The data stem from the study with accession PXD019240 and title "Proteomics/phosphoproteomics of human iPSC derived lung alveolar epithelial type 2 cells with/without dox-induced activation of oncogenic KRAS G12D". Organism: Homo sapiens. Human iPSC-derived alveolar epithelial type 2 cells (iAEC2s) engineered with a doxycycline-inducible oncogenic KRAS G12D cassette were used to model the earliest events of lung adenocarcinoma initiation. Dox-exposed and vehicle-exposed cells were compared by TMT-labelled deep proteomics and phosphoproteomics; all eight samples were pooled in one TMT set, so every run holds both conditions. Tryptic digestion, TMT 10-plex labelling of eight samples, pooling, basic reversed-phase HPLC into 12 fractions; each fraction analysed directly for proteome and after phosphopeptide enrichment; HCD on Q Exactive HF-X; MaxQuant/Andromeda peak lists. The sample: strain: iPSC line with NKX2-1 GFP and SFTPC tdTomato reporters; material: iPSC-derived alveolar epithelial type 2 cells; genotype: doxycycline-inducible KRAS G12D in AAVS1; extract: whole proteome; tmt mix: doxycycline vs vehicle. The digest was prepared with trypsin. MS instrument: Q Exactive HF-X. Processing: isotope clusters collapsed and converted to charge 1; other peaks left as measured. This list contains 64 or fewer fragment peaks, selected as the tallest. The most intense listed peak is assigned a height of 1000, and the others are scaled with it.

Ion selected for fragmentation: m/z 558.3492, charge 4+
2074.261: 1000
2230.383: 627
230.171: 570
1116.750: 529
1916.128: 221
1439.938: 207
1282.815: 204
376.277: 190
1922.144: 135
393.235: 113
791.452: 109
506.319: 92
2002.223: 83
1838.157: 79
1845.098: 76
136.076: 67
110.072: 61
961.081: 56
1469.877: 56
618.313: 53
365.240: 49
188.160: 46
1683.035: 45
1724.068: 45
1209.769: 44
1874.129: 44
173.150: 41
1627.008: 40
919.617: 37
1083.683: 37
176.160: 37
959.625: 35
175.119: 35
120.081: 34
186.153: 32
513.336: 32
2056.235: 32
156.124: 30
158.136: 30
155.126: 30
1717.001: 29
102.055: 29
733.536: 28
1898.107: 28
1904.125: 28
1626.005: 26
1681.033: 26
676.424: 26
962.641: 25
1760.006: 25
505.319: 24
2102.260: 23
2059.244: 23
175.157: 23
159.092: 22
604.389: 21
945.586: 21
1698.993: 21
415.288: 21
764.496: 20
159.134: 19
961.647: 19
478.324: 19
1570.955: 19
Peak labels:
376.277 → y1
733.536 → y2
919.617 → y3
1439.938 → y5
1626.005 → y7
1838.157 → y9
393.235 → b1
506.319 → b2
676.424 → b4
791.452 → b5
365.240 → a1
478.324 → a2
2230.383 → prec
136.076 → imm. Y
159.092 → imm. W
230.171 → intact tag
1627.008 → y7 13C
Best match: [TMT6plex]-YLVADK[TMT6plex]YWK[TMT6plex]K[TMT6plex] (confidence 99%)
Mods: a TMT 6/10/11-plex tag on the N-terminus, a TMT 6/10/11-plex tag on K6, a TMT 6/10/11-plex tag on K9 and a TMT 6/10/11-plex tag on K10; Mass error: -0.9 ppm; Explained intensity: 39%; Cleavages seen: 8 of 9; Precursor neutral mass: 2229.368 Da; Residues whose order the peaks leave open: K6-Y7